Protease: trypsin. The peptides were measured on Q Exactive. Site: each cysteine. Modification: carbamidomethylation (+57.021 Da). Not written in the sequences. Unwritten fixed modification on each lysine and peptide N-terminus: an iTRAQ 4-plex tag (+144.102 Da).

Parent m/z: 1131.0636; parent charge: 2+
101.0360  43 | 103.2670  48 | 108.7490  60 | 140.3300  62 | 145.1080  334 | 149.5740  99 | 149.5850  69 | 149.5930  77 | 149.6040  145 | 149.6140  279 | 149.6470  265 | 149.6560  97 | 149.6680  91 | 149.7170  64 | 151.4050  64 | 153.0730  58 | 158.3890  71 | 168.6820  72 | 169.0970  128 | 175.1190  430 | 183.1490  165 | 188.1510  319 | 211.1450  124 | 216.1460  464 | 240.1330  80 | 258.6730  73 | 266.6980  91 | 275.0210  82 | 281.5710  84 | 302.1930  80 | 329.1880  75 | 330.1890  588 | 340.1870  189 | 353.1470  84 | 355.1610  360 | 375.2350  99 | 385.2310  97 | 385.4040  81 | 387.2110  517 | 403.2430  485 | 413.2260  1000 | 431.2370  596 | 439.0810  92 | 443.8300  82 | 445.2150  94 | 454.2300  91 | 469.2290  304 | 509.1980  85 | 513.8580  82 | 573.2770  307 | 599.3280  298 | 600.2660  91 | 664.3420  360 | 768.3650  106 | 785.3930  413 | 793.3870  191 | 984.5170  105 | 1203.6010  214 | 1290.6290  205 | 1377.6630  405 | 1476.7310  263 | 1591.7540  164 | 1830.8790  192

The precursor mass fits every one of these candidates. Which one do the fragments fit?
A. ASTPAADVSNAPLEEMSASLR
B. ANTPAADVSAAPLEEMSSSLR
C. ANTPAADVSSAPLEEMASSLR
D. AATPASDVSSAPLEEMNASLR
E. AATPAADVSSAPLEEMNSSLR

Candidate C: ANTPAADVSSAPLEEMASSLR. Series b and y, matched ions: 6 for A, 12 for B, 15 for C, 3 for D and 3 for E.

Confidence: almost certain
Fragment assignments:
ion	m/z
intact tag	145.1080
int. PA	169.0970
y1	175.1190
int. PL-CO	183.1490
a1	188.1510
int. PL	211.1450
b1	216.1460
int. PAA	240.1330
a2	302.1930
b2	330.1890
int. PLE	340.1870
int. PAAD	355.1610
y3	375.2350
a3	403.2430
b3-H2O	413.2260
b3	431.2370
int. PAADV	454.2300
int. PLEE	469.2290
b5	599.3280
int. PLEEM	600.2660
y6	664.3420
b7-NH3	768.3650
b7	785.3930
y7	793.3870
y11	1203.6010
y12	1290.6290
y13	1377.6630
y14	1476.7310
y15	1591.7540
y18	1830.8790